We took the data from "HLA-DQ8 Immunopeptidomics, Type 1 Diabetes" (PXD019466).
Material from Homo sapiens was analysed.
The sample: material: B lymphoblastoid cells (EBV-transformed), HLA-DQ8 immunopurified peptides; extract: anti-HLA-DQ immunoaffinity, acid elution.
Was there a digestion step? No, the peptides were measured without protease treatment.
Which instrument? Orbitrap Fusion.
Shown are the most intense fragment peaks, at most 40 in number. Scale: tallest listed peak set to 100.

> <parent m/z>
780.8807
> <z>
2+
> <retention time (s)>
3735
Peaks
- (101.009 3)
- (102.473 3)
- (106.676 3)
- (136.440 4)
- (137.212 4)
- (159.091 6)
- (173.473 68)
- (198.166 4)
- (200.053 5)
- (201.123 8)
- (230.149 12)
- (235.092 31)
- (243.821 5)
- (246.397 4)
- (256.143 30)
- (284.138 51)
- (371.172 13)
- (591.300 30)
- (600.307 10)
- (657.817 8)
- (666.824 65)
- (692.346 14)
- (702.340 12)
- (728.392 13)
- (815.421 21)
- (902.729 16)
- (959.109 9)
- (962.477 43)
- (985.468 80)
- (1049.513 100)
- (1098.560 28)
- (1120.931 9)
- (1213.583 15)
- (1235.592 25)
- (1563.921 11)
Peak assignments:
159.091,immonium W
201.123,a2
230.149,internal TK
235.092,y2
256.143,internal PW-28
284.138,internal PW
371.172,internal PWS
591.300,y5
657.817,y13-18^2+
666.824,y13^2+
692.346,y6
962.477,y10
1049.513,y11
1098.560,b11
1213.583,b12
1235.592,y12
Peptide: LDPWSGGGVTKDITD [99%]
Modifications: none
Chemical formula: C68H105N17O25
Intensity explained: 63%
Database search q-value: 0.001
Protein match: Lysosomal Pro-X carboxypeptidase (PRCP, P42785)
Position in protein: 429-443
Organism: Homo sapiens
Stretches of unproven order: L1-D2, G6-V9, T14-D15